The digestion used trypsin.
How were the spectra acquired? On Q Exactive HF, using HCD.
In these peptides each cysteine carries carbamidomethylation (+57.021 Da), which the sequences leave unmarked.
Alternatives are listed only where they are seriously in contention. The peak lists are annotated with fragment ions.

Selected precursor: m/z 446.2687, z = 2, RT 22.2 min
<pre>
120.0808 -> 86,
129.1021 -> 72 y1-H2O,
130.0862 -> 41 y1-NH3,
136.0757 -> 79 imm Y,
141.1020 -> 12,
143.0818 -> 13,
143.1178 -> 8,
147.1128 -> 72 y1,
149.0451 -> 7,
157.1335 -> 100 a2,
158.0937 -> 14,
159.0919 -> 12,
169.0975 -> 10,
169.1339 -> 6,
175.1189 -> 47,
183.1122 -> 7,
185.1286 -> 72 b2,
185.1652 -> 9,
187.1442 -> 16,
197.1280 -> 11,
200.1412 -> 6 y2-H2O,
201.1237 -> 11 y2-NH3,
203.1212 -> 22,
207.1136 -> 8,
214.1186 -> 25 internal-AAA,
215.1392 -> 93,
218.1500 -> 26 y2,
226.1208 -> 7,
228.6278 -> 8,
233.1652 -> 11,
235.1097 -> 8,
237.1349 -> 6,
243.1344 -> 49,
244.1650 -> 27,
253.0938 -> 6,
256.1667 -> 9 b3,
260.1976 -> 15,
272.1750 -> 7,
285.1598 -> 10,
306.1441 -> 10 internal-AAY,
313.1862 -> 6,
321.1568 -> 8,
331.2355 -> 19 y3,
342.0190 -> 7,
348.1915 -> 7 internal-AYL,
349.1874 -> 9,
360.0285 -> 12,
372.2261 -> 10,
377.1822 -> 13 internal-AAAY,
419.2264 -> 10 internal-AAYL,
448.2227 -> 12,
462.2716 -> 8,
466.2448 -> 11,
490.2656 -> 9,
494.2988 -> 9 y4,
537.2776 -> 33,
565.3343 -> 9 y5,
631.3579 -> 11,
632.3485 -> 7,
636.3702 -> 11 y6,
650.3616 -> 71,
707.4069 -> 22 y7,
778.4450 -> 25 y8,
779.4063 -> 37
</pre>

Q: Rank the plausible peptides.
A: IAAAAYLAK
ID confidence: 99%

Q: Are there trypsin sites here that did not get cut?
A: No, none.